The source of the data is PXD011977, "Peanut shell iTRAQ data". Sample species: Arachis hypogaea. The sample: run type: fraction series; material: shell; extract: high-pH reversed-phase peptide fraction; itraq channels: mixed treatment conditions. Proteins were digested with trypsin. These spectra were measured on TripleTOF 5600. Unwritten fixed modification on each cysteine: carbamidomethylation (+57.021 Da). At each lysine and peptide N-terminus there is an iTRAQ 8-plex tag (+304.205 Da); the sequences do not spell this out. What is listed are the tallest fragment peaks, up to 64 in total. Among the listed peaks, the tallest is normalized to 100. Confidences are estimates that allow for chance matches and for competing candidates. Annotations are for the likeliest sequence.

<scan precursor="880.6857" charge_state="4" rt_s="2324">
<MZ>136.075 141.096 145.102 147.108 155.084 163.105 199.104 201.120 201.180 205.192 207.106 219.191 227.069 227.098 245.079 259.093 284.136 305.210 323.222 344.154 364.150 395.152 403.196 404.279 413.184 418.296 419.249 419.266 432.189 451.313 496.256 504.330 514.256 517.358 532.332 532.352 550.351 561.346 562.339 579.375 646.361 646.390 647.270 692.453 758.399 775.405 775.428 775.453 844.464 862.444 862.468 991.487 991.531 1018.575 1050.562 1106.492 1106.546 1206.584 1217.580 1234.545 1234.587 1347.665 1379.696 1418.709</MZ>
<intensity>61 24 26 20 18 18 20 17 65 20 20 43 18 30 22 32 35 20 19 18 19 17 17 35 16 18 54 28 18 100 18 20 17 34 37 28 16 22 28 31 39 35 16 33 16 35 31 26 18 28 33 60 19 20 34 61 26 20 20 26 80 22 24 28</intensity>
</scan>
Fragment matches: y1 451.31 | y2 579.38 | y3 692.45 | y6 1050.56 | b1 419.25 | b2 532.33 | b3 646.39 | b4 775.43 | b5 862.47 | b6 991.49 | b7 1106.55 | b8 1234.59 | b9 1347.67 | b10 1418.71 | y2-NH3 562.34 | b4-NH3 758.40 | b8-NH3 1217.58 | a8 1206.58 | internal-AYE 364.15 | imm(Y) 136.08 | whole tag 305.21
Match: NLNESEDQLAYEGPEFTDLDENLQK
Estimated confidence: confident
Error: -0.4 ppm | Intensity explained: 42% | Cleavages seen: 14 of 24 | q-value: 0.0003 | Protein match: Mitochondrial glycoprotein family protein (Ahy_B04g072628, A0A444ZNM1) | Protein positions: 184-208 | Species: Arachis hypogaea | Measured neutral mass: 3518.714 Da | Order taken from the database: Y11-L19, D20-N22